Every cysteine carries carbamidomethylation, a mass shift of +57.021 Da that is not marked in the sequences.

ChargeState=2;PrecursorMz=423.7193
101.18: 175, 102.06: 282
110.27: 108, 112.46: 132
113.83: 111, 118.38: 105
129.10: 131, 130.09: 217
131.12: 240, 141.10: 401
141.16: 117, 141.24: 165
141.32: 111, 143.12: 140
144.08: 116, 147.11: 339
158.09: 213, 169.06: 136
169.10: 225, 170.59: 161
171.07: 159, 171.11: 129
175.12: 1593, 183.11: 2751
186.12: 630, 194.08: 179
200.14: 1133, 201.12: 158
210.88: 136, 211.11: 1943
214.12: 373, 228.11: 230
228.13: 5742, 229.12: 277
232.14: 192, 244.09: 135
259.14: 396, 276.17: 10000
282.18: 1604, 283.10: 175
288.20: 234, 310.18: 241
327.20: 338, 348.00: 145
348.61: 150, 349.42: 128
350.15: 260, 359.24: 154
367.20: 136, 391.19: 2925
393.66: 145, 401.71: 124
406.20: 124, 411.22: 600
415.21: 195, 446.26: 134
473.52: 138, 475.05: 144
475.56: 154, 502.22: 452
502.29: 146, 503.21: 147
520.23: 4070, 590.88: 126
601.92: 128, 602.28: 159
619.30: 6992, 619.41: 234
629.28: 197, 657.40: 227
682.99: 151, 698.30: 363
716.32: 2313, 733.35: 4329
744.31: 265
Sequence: LNVEDTR (confidence 0.99)
Mods: none
Calculated monoisotopic mass: 845.4243 Da
Measured neutral mass: 845.424 Da
Stretches of unproven order: none
Identified fragments:
102.06 imm E
158.09 y1-17
175.12 y1
186.12 int NV-28
200.14 a2
201.12 int VE-28
211.11 b2-17
214.12 int NV
228.13 b2
229.12 int VE
259.14 y2-17
276.17 y2
310.18 b3-17
327.20 b3
391.19 y3
415.21 p-17^2
502.22 y4-18
503.21 y4-17
520.23 y4
602.28 y5-17
619.30 y5
716.32 y6-17
733.35 y6

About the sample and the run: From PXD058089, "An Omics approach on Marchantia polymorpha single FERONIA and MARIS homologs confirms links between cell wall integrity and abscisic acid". The sample analysed here came from Marchantia polymorpha. Experimental condition: run type: fraction series; material: thallus with rhizoids; pooled conditions: Tak-1, Tak-2, Mpfer-1, Mpmri-1; extract: strong cation exchange fractionation; fraction: SCX fraction 5. Cleaved with trypsin. Measured on Q Exactive Plus (HCD).